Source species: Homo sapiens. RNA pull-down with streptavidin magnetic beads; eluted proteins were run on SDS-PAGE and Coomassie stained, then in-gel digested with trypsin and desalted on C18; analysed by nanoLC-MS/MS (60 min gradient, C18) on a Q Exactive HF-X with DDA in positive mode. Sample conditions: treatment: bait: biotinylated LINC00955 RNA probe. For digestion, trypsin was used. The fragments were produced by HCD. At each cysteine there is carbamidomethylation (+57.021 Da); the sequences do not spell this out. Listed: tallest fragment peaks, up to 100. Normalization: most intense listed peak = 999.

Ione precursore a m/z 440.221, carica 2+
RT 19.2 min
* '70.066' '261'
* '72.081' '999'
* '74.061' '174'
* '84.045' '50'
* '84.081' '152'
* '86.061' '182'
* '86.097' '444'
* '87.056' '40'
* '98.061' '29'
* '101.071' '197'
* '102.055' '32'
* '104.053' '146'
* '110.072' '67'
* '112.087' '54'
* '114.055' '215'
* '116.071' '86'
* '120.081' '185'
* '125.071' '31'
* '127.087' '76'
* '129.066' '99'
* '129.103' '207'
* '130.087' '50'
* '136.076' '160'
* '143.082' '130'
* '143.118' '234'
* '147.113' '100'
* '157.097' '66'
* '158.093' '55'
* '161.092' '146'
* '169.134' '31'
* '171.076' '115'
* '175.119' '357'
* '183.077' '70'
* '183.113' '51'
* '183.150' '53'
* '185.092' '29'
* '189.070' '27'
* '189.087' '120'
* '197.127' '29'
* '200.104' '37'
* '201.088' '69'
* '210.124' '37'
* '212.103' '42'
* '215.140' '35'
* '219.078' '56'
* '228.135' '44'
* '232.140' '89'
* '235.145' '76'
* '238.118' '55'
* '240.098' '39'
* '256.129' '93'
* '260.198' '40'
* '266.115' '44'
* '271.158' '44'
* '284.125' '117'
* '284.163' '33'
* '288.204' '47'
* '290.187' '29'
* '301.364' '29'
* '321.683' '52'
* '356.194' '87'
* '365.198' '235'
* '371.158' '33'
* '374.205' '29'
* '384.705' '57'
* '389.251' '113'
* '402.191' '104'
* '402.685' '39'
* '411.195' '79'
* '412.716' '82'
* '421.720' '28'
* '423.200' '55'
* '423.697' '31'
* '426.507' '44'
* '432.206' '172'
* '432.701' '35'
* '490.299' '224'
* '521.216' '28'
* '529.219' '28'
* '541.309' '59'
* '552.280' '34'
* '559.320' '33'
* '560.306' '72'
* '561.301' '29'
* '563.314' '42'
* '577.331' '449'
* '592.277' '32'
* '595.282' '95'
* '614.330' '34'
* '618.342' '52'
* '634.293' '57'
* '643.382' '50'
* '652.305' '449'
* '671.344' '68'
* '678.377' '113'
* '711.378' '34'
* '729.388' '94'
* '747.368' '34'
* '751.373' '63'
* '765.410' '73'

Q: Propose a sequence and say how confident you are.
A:
#1 GAVGGTFDR - 0.98

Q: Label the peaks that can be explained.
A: [(72.081, "imm. V"), (74.061, "imm. T"), (101.071, "a2"), (112.087, "imm. R-NH3"), (120.081, "imm. F"), (129.066, "b2"), (158.093, "y1-NH3"), (175.119, "y1"), (210.124, "b3-H2O"), (228.135, "b3"), (595.282, "y5"), (634.293, "y6-H2O"), (652.305, "y6"), (751.373, "y7")]

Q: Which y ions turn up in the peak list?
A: y1, y5, y6 and y7.

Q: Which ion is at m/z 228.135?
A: The peak at m/z 228.135 belongs to b3, i.e. the first 3 residues (GAV), charge 1+.

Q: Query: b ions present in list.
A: b2 and b3.

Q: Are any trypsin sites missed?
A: Missed sites: 0.